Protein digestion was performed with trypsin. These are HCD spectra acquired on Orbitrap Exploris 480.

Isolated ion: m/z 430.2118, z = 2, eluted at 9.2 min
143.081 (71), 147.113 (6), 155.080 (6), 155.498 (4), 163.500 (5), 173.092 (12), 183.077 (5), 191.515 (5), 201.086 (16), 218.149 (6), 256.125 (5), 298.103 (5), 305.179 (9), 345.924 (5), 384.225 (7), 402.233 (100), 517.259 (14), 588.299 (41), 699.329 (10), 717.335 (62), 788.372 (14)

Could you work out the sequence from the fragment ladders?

Precursor: m/z 430.2118; charge: 2+; neutral mass: 858.409 Da.

y ions: C-terminus first, starting mass water plus a proton (19.018):
y1 147.113: +128.095 = K
y2 218.149: +71.036 = A
y3 305.179: +87.030 = S
y4 402.233: +97.054 = P
y5 517.259: +115.026 = D
y6 588.299: +71.040 = A
y7 717.335: +129.036 = E
y8 788.372: +71.037 = A
From the last y ion to the whole peptide (MH+): 71.04 = A

Record: peptide AAEADPSAK, matched; mass 858.408 Da, calculated.

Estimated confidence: 99%
Ion assignments:
ion	m/z
b2+	143.081
y1+	147.113
int(AE-CO)	173.092
int(AE-H2O)	183.077
int(AE)	201.086
y2+	218.149
y3+	305.179
y4-H2O+	384.225
y4+	402.233
y5+	517.259
y6+	588.299
y7-H2O+	699.329
y7+	717.335
y8+	788.372